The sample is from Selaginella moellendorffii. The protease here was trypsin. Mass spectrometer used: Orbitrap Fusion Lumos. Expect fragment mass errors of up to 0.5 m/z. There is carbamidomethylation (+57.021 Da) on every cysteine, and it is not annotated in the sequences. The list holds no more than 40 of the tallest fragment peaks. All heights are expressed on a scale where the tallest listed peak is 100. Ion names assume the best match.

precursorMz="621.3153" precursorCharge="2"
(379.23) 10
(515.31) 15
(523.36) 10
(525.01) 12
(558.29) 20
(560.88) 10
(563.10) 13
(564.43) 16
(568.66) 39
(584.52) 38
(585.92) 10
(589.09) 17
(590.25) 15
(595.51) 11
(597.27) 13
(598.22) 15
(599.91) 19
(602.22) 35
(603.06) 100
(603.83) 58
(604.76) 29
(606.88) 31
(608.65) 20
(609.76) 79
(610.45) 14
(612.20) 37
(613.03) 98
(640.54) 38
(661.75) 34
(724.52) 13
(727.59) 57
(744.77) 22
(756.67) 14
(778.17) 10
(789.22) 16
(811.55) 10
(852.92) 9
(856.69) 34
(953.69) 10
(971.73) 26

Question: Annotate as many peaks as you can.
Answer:
| m/z | ion |
|---|---|
| 640.54 | y_6 |
| 727.59 | y_7 +S |
| 856.69 | y_8 +E |
| 971.73 | y_9 +D |
| 564.43 | y_10^2 +R |
| 515.31 | b_4 |
| 602.22 | b_5 +S |
| 953.69 | y_9-18 |
| 612.20 | prec-18^2 |

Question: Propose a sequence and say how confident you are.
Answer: NRDESPPLASR (0.99)